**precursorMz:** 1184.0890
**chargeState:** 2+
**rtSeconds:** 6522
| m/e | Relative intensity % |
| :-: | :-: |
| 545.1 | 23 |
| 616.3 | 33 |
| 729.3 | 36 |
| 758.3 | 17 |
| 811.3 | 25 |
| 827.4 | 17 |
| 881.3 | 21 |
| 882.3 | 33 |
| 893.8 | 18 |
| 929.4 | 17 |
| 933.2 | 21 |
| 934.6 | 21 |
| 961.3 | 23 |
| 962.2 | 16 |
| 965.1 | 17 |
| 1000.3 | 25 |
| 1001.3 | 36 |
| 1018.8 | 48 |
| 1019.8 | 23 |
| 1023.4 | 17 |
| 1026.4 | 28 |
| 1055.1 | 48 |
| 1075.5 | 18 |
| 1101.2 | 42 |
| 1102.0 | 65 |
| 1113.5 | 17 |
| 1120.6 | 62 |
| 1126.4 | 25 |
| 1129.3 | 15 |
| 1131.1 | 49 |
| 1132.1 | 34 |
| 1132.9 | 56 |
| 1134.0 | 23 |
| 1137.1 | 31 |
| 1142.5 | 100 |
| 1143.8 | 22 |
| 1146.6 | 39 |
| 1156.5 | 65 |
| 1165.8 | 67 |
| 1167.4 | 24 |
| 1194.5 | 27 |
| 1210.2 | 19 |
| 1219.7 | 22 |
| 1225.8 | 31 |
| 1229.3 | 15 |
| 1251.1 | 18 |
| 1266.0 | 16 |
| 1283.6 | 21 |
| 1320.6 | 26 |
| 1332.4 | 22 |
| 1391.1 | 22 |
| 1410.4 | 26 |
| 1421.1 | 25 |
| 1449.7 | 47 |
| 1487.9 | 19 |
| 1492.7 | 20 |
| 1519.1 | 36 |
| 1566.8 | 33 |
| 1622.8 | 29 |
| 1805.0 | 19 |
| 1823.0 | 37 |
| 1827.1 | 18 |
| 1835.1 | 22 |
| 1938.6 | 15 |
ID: DSEPLFTEQTVYDLLAQLER
Certainty: high
Not ruled out: nothing close
Mods: none | Calculated mass: 2366.1642 Da | Intensity explained: 16% | Bonds covered: 8 of 19
Fragment annotation: 545.1 = y4, 616.3 = y5, 729.3 = y6, 1018.8 = y17^2, 1120.6 = y9, 1219.7 = y10, 1320.6 = y11, 1410.4 = b12, 1823.0 = b16

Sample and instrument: Digestion protease: trypsin. Acquired with CID fragmentation. The fragment scans are low resolution (about ±0.5 m/z).